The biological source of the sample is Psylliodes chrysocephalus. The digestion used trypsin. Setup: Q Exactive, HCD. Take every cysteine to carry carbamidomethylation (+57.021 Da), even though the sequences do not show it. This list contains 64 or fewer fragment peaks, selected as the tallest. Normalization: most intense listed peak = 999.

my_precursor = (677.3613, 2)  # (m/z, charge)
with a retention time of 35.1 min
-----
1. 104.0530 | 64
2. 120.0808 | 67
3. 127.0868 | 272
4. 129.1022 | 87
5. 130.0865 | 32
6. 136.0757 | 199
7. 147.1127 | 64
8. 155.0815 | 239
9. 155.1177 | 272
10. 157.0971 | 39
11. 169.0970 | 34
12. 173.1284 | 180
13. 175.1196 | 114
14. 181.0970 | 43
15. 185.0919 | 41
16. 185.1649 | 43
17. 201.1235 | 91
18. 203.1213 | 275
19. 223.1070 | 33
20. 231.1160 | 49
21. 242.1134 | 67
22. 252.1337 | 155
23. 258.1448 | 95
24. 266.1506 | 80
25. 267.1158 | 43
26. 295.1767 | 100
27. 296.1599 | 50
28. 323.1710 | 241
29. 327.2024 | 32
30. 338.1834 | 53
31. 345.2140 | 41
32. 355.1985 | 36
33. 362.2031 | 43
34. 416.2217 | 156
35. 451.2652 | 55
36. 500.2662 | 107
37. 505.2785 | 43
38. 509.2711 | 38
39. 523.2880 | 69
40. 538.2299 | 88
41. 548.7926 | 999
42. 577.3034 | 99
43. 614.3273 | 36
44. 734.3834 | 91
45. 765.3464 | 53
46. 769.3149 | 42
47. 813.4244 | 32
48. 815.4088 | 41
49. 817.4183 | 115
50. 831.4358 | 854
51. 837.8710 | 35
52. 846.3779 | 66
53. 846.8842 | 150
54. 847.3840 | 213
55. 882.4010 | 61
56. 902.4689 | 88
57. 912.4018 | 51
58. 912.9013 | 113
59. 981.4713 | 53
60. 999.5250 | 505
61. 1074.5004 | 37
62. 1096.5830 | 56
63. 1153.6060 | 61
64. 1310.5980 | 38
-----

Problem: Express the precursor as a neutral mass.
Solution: Result 1352.708 Da; calc: (m/z − 1.00728) × 2.

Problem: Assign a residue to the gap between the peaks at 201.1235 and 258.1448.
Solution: The gap is 57.0213, which matches glycine (G), residue mass 57.0215.

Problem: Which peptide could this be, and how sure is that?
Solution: SLGPPAPPQFSQK
Posterior probability: 0.99

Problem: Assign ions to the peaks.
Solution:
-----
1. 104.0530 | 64 ?
2. 120.0808 | 67 immonium F
3. 127.0868 | 272 int GP-CO
4. 129.1022 | 87 y1-H2O+
5. 130.0865 | 32 y1-NH3+
6. 136.0757 | 199 ?
7. 147.1127 | 64 y1+
8. 155.0815 | 239 int GP
9. 155.1177 | 272 ?
10. 157.0971 | 39 ?
11. 169.0970 | 34 int PA
12. 173.1284 | 180 a2+
13. 175.1196 | 114 ?
14. 181.0970 | 43 ?
15. 185.0919 | 41 ?
16. 185.1649 | 43 ?
17. 201.1235 | 91 b2+
18. 203.1213 | 275 ?
19. 223.1070 | 33 ?
20. 231.1160 | 49 ?
21. 242.1134 | 67 ?
22. 252.1337 | 155 int GPP
23. 258.1448 | 95 b3+
24. 266.1506 | 80 int PPA
25. 267.1158 | 43 ?
26. 295.1767 | 100 ?
27. 296.1599 | 50 ?
28. 323.1710 | 241 int PPQ
29. 327.2024 | 32 a4+
30. 338.1834 | 53 ?
31. 345.2140 | 41 ?
32. 355.1985 | 36 b4+
33. 362.2031 | 43 y3+
34. 416.2217 | 156 y7++
35. 451.2652 | 55 ?
36. 500.2662 | 107 y9++
37. 505.2785 | 43 b6-H2O+
38. 509.2711 | 38 y4+
39. 523.2880 | 69 b6+
40. 538.2299 | 88 ?
41. 548.7926 | 999 y10++
42. 577.3034 | 99 y11++
43. 614.3273 | 36 ?
44. 734.3834 | 91 y6+
45. 765.3464 | 53 ?
46. 769.3149 | 42 ?
47. 813.4244 | 32 y7-H2O+
48. 815.4088 | 41 ?
49. 817.4183 | 115 ?
50. 831.4358 | 854 y7+
51. 837.8710 | 35 ?
52. 846.3779 | 66 ?
53. 846.8842 | 150 ?
54. 847.3840 | 213 ?
55. 882.4010 | 61 ?
56. 902.4689 | 88 y8+
57. 912.4018 | 51 ?
58. 912.9013 | 113 ?
59. 981.4713 | 53 ?
60. 999.5250 | 505 y9+
61. 1074.5004 | 37 ?
62. 1096.5830 | 56 y10+
63. 1153.6060 | 61 y11+
64. 1310.5980 | 38 ?
-----

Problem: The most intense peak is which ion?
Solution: m/z 548.7926: y10++, the last 10 residues (PPAPPQFSQK), charge 2+.

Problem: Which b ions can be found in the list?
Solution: b2, b3, b4 and b6.

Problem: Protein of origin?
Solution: Titin (PSYICH_LOCUS13344, A0A9P0D1M7), residues 223 to 235.